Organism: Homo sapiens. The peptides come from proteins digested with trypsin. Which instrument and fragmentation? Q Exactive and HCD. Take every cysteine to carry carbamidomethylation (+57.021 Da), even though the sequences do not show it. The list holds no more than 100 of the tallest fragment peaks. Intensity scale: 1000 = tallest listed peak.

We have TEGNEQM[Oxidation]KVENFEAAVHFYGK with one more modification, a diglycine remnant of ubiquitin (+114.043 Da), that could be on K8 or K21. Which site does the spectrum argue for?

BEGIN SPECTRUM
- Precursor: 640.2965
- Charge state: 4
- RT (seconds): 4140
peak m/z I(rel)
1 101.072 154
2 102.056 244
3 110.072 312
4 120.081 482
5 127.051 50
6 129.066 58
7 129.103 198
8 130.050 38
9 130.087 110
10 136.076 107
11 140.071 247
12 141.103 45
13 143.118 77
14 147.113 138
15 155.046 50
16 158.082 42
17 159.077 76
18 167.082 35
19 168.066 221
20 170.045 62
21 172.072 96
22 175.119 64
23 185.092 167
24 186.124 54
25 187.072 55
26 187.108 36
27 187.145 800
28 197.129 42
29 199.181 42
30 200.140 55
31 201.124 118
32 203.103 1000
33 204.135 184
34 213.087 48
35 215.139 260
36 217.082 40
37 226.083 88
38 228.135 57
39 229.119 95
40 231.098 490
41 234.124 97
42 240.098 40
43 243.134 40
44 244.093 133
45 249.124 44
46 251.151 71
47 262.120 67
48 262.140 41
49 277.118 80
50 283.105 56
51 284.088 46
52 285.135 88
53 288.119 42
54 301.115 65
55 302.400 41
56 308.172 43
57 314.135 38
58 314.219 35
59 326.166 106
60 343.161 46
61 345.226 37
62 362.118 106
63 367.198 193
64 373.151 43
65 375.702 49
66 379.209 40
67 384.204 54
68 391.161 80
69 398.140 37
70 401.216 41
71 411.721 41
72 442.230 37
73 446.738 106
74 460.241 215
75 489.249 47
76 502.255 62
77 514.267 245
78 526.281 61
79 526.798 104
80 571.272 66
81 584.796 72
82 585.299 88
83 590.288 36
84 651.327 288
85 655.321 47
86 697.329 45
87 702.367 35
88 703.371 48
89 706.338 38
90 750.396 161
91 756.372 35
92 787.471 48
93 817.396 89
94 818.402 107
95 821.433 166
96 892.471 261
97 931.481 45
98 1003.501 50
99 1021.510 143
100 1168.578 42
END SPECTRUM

The site is K8, and the peptide is written TEGNEQM[Oxidation]K[GG]VENFEAAVHFYGK. The observation of y4 at 514.267, y5 at 651.327 and y8 at 892.471 is consistent with K8 and inconsistent with K21.

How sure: 0.99
Peak annotations: 101.072 is Q immonium, 102.056 is E immonium, 110.072 is H immonium, 120.081 is F immonium, 129.103 is y1-H2O, 130.087 is y1-NH3, 136.076 is Y immonium, 147.113 is y1, 159.077 is int. EG-CO, 172.072 is int. GN, 186.124 is y2-H2O, 187.072 is int. EG, 187.108 is y2-NH3, 201.124 is int. VE-CO, 203.103 is a2, 204.135 is y2, 213.087 is b2-H2O, 226.083 is int. NE-H2O, 229.119 is int. VE, 231.098 is b2, 234.124 is int. NF-CO, 244.093 is int. NE, 249.124 is y4-NH3++, 262.120 is int. NF, 277.118 is int. FE, 283.105 is int. EGN-H2O, 285.135 is int. HF, 288.119 is b3, 301.115 is int. EGN, 308.172 is int. AVH, 326.166 is y5++, 343.161 is int. VEN, 367.198 is y3, 373.151 is int. ENF-H2O, 375.702 is y6++, 379.209 is int. AAVH, 384.204 is int. VHF, 391.161 is int. ENF, 446.738 is y8++, 489.249 is int. M[Oxidation]K[GG]V, 502.255 is y9-H2O++, 514.267 is y4, 584.796 is y10++, 585.299 is int. K[GG]VEN, 651.327 is y5, 697.329 is y12-H2O++, 706.338 is y12++, 750.396 is y6, 821.433 is y7, 892.471 is y8, 1003.501 is y9-H2O, 1021.510 is y9, 1168.578 is y10